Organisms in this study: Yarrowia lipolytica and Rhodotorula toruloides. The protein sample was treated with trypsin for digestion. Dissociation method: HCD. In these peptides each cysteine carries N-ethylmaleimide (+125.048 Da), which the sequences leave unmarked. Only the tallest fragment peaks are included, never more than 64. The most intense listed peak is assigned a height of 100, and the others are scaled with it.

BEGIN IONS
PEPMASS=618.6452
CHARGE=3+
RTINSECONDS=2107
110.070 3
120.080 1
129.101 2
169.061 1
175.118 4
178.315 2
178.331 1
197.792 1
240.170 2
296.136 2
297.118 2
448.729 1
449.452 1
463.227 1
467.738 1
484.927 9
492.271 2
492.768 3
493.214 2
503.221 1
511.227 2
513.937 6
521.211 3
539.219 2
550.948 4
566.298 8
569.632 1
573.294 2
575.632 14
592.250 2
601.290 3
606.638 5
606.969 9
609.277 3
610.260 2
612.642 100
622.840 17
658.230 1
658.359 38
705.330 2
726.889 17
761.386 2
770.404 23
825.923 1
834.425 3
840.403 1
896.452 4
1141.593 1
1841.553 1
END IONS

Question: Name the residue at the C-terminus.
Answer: R, arginine.

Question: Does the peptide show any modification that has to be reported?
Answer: None to report.

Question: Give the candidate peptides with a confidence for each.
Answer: EGQSHALFAPVREQER
Estimated probability: 99%
Competing matches: none found

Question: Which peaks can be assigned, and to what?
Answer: 612.642 [precursor-18^3+] | 658.359 [y11^2+] | 770.404 [y13^2+] | 726.889 [y12^2+] | 622.840 [y10^2+] | 575.632 [y15^3+] | 566.298 [y9^2+] | 513.937 [y13^3+] | 175.118 [y1] | 896.452 [y7-17] | 492.768 [y8^2+] | 110.070 [immonium H] | 834.425 [y14^2+] | 521.211 [b5-18] | 610.260 [b6] | 539.219 [b5] | 592.250 [b6-18] | 296.136 [internal SHA] | 297.118 [b3-18] | 705.330 [b7-18] | 511.227 [a5] | 448.729 [y7-17^2+] | 840.403 [b15^2+] | 825.923 [y14-17^2+] | 120.080 [immonium F] | 169.061 [b2-18]